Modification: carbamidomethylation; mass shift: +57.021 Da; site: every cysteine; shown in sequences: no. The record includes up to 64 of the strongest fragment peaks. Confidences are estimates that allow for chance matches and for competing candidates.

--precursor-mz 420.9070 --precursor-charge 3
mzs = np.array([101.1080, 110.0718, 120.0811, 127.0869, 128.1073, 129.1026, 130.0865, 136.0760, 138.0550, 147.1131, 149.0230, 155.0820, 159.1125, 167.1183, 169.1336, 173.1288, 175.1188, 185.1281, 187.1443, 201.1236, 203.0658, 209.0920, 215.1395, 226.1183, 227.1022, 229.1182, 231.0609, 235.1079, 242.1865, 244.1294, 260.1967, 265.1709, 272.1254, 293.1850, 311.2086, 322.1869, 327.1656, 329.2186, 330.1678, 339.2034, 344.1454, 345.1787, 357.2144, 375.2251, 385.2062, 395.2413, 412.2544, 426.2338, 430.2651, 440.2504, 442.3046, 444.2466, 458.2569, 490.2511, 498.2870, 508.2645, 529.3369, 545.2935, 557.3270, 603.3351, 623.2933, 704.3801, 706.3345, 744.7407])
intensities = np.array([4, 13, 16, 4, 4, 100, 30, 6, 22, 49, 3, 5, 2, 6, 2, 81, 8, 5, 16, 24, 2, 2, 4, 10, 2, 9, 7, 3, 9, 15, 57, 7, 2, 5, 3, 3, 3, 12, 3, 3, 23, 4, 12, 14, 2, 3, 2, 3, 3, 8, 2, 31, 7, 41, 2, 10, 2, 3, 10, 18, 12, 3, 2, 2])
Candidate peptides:
- SIKDITIDDLK (confidence 99%)
Calculated mass: 1259.6973 Da
Matched intensity: 75%
Backbone bonds with an ion: 9 of 10
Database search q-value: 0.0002
Ion assignments: 101.1080 (immonium K), 129.1026 (y1-18), 130.0865 (y1-17), 147.1131 (y1), 173.1288 (a2), 187.1443 (int IT-28), 201.1236 (b2), 203.0658 (int DD-28), 215.1395 (int IT), 229.1182 (int DI), 231.0609 (int DD), 242.1865 (y2-18), 244.1294 (int KD), 260.1967 (y2), 311.2086 (b3-18), 329.2186 (b3), 330.1678 (int DIT), 344.1454 (int IDD), 357.2144 (y3-18), 375.2251 (y3), 426.2338 (b4-18), 444.2466 (b4), 490.2511 (y4), 529.3369 (a5), 557.3270 (b5), 603.3351 (y5), 704.3801 (y6)

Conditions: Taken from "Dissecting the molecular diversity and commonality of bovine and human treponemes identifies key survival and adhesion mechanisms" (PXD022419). Digestion enzyme: trypsin. What were the spectra measured on? Q Exactive.